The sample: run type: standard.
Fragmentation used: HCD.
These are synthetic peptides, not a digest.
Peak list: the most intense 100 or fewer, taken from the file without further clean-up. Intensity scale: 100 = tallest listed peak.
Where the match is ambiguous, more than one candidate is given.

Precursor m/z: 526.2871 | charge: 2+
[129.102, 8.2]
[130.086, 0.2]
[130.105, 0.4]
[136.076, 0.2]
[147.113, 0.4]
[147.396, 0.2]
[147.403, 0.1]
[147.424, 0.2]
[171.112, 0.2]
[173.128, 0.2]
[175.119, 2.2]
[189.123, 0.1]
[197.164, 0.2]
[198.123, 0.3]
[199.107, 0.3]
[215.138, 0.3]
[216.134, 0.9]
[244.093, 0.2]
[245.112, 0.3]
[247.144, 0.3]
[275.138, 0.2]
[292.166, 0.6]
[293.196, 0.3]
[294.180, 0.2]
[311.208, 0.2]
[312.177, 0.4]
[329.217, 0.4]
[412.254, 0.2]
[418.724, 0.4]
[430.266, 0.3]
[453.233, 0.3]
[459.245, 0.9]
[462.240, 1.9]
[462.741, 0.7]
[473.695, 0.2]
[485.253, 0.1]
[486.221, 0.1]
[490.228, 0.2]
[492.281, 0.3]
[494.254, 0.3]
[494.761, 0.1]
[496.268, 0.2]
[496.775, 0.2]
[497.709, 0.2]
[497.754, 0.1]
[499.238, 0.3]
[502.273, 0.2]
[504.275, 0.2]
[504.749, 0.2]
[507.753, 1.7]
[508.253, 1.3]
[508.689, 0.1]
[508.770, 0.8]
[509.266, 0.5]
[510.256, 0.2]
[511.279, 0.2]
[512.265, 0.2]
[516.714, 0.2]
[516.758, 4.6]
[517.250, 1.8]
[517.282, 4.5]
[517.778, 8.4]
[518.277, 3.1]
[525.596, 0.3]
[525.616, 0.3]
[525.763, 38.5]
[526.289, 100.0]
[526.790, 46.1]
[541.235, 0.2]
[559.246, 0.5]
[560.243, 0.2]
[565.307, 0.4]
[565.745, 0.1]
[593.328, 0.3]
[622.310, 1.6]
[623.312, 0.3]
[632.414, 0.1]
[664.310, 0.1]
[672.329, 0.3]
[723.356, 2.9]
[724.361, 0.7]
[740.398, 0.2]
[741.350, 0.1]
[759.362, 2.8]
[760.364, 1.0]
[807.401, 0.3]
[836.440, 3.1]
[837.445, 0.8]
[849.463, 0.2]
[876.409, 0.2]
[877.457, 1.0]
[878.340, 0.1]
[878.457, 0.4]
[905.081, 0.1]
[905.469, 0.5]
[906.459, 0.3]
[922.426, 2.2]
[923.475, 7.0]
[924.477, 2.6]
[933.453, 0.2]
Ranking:
- KSLTYFHR, probability 99%
Calculated mass: 1050.5611 Da | Backbone bonds with an ion: 7 of 7 | Residues whose order the peaks leave open: none
Fragment annotation: Imm-Y (136.076); y1 (175.119); b2-H2O (198.123); b2-NH3 (199.107); internal-LT (215.138); b2 (216.134); b3-H2O (311.208); y2 (312.177); b3 (329.217); b4-H2O (412.254); y6++ (418.724); b4 (430.266); y7-H2O++ (453.233); y3 (459.245); y7++ (462.240); y7++ 13C (462.741); precursor-H2O++ (517.282); precursor-NH3++ (517.778); precursor-NH3++ 13C (518.277); precursor++ (526.289); precursor++ 13C (526.790); b5 (593.328); y4 (622.310); y4 13C (623.312); y5 (723.356); y5 13C (724.361); b6 (740.398); y6 (836.440); y6 13C (837.445); a7 (849.463); b7 (877.457); b7 13C (878.457); y7-H2O (905.469); y7 (923.475); y7 13C (924.477)